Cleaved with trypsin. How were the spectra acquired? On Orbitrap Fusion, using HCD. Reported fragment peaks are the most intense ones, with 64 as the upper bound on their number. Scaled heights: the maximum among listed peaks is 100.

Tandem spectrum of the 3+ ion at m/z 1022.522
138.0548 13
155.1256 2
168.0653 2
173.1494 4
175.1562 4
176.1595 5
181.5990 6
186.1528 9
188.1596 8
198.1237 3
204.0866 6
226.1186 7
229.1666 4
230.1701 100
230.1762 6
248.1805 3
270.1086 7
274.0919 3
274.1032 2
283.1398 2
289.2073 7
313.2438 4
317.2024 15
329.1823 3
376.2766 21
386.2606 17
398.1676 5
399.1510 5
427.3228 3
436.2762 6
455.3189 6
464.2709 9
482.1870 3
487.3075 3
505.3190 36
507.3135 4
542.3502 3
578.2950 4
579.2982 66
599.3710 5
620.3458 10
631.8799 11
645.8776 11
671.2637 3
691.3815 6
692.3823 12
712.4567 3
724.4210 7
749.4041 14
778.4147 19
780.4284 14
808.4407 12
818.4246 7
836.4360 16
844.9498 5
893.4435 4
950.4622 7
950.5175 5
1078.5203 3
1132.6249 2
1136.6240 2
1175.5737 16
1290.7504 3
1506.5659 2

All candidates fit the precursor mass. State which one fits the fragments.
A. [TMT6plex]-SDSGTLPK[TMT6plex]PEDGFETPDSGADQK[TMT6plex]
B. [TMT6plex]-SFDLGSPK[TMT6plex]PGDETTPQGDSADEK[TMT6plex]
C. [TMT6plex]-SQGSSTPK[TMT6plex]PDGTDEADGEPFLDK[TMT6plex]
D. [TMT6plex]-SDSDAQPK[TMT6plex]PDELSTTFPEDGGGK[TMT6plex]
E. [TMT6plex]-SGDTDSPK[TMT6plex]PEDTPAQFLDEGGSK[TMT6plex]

Answer: B, [TMT6plex]-SFDLGSPK[TMT6plex]PGDETTPQGDSADEK[TMT6plex].

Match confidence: 0.99
Assigned peaks:
| m/z | ion |
|---|---|
| 198.1237 | int. PQ-CO |
| 226.1186 | int. PQ |
| 230.1701 | whole tag |
| 270.1086 | int. PGD |
| 274.1032 | int. DSA |
| 283.1398 | int. PQG |
| 289.2073 | a1 |
| 317.2024 | b1 |
| 376.2766 | y1 |
| 398.1676 | int. PQGD |
| 399.1510 | int. PGDE |
| 427.3228 | int. PK[TMT6plex]-CO |
| 436.2762 | a2 |
| 455.3189 | int. PK[TMT6plex] |
| 464.2709 | b2 |
| 487.3075 | y2-H2O |
| 505.3190 | y2 |
| 542.3502 | int. SPK[TMT6plex] |
| 579.2982 | b3 |
| 599.3710 | int. GSPK[TMT6plex] |
| 620.3458 | y3 |
| 645.8776 | b8++ |
| 691.3815 | y4 |
| 692.3823 | b4 |
| 724.4210 | int. PK[TMT6plex]PGD |
| 749.4041 | b5 |
| 778.4147 | y5 |
| 780.4284 | b11++ |
| 808.4407 | a6 |
| 818.4246 | b6-H2O |
| 836.4360 | b6 |
| 844.9498 | b12++ |
| 893.4435 | y6 |
| 950.4622 | y7 |
| 1078.5203 | y8 |
| 1175.5737 | y9 |
| 1290.7504 | b8 |